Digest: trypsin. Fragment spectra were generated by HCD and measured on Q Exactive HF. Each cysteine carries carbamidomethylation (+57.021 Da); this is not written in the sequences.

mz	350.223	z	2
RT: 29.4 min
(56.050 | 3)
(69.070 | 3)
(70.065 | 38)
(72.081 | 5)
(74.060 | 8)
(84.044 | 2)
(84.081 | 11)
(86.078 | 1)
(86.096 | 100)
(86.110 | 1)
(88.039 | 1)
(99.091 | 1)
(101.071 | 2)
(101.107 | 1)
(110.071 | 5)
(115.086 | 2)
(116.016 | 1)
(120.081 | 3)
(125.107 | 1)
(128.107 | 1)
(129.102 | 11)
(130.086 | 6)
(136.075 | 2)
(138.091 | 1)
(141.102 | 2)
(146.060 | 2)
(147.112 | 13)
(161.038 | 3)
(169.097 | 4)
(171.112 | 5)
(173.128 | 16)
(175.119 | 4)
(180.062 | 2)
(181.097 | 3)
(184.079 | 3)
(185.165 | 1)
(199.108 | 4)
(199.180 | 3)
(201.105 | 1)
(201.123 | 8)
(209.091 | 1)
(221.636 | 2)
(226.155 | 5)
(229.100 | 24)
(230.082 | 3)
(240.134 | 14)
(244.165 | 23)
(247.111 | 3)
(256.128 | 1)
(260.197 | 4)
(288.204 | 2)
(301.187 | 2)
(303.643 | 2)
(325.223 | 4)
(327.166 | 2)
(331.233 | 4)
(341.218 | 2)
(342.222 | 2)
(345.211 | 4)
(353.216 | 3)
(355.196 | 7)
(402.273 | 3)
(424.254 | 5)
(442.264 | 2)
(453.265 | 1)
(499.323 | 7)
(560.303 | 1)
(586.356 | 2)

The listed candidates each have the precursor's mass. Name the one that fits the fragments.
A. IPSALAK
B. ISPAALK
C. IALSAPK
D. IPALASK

The answer is B. Matches among the b and y ions: 4 for A, 7 for B, 3 for C and 2 for D.

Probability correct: 99%
Peak labels: 70.07 is immonium P | 84.08 is immonium K-NH3 | 86.10 is immonium L/I | 101.11 is immonium K | 129.10 is y1-H2O | 130.09 is y1-NH3 | 141.10 is int. PA-CO | 147.11 is y1 | 169.10 is int. PA | 173.13 is a2 | 201.12 is b2 | 240.13 is int. PAA | 256.13 is int. SPA | 260.20 is y2 | 327.17 is int. SPAA | 331.23 is y3 | 341.22 is p-H2O++ | 353.22 is int. PAAL | 402.27 is y4 | 499.32 is y5 | 586.36 is y6